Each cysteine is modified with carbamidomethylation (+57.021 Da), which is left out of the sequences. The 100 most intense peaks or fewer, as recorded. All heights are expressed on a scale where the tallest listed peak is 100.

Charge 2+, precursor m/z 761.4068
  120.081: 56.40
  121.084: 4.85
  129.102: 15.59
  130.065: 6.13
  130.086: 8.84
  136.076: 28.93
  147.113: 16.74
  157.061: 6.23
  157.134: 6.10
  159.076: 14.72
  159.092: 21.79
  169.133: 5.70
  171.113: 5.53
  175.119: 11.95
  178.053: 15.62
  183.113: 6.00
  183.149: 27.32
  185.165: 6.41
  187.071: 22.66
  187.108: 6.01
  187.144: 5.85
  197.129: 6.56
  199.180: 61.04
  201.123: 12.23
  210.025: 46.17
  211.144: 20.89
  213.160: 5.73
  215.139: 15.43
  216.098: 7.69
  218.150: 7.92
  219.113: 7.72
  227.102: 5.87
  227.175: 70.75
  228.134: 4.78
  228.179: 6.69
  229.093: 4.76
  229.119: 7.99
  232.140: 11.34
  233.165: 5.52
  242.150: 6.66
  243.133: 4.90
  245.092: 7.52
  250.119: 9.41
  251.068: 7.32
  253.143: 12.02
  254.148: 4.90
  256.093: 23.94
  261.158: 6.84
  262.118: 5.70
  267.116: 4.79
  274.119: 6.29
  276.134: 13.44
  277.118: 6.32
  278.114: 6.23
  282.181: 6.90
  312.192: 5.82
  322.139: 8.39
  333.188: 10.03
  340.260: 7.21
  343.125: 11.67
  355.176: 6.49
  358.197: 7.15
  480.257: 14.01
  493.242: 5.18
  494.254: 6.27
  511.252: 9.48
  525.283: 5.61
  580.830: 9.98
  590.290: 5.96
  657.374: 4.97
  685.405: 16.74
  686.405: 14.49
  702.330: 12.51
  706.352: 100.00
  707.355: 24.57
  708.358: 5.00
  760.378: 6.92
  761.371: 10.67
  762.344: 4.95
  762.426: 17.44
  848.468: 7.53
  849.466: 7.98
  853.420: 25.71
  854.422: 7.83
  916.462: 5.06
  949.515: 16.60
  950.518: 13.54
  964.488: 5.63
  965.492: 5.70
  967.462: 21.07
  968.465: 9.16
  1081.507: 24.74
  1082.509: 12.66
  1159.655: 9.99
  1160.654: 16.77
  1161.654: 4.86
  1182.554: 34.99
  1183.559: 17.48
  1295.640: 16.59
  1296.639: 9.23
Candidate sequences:
1. LLLTNNFPEFTGR [99%]
PTMs: none | Elemental formula: C70H108N18O20 | Mass error: +0.2 ppm | Intensity explained: 42% | Measured neutral mass: 1520.799 Da | Stretches of unproven order: P8-E9
Marked peaks: 175.119 (y1), 232.140 (y2), 333.188 (y3), 480.257 (y4), 706.352 (y6), 853.420 (y7), 967.462 (y8), 1081.507 (y9), 1182.554 (y10), 1295.640 (y11), 227.175 (b2), 340.260 (b3), 199.180 (a2), 120.081 (imm(F)), 121.084 (imm(F) isotope), 228.179 (b2 isotope), 707.355 (y6 isotope), 708.358 (y6 2nd isotope), 854.422 (y7 isotope), 968.465 (y8 isotope), 1082.509 (y9 isotope), 1183.559 (y10 isotope), 1296.639 (y11 isotope)

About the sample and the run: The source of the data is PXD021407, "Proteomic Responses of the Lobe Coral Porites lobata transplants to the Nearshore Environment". The sample originates from Porites lobata. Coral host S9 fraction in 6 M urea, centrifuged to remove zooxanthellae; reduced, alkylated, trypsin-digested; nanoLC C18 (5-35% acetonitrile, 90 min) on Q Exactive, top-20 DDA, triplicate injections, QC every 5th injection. The sample: material: coral fragment; extract: host S9 post-mitochondrial protein fraction, tryptic digest. Protein digestion was performed with trypsin. MS instrument: Q Exactive | fragmentation: HCD.